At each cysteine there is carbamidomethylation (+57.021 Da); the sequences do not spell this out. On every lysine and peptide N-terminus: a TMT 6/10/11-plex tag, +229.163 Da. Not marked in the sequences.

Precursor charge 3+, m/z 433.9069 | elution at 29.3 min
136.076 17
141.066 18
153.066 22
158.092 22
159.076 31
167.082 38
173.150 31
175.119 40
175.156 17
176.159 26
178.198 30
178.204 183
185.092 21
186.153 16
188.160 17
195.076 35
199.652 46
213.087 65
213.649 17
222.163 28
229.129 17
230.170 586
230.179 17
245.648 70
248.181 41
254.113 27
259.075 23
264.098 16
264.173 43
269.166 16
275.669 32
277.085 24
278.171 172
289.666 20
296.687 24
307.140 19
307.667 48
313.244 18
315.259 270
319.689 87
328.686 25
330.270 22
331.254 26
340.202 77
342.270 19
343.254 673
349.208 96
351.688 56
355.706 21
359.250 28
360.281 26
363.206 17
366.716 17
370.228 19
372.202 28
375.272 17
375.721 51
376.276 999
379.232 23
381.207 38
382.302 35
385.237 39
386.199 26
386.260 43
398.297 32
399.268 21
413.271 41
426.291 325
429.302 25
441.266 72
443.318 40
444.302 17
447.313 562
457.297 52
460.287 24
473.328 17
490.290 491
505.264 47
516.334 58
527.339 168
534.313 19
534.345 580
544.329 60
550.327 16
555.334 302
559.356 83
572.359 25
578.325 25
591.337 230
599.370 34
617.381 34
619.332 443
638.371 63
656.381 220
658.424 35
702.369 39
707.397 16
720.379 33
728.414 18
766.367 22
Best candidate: IM[Oxidation]EM[Oxidation]SAK
Confidence in the match: 0.99
Molecular formula: C49[13C]8H100N10[15N]2O17S2 | Monoisotopic mass: 1298.6980 Da | Precursor mass error: +0.7 ppm | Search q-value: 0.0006 | Protein: 4-trimethylaminobutyraldehyde dehydrogenase (Aldh9a1, Q9JLJ2) | Protein positions: 240-246 | Species: Mus musculus | Order taken from the database: none
Peak identities: 141.066 int SA-H2O | 159.076 int SA | 230.170 cleaved tag | 259.075 int M[Oxidation]E-H2O | 277.085 int M[Oxidation]E | 315.259 a1+ | 343.254 b1+ | 359.250 y1-NH3+ | 376.276 y1+ | 426.291 b2-CH4SO+ | 429.302 y2-H2O+ | 447.313 y2+ | 490.290 b2+ | 516.334 y3-H2O+ | 534.345 y3+ | 555.334 b3-CH4SO+ | 591.337 a3+ | 617.381 y4-CH4SO+ | 619.332 b3+ | 702.369 b4-CH4SO+ | 766.367 b4+

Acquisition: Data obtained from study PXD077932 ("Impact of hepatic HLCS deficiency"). Taxon: Mus musculus. Sample details: run type: fraction series; material: liver; genotype: Hlcs floxed; time: 24 h fasted; tmt mix: eGFP-injected control and iCre-injected Hlcs liver knockout; fraction: 13. Cleavage enzyme: trypsin. Instrument: Orbitrap Fusion Lumos; fragmentation: HCD.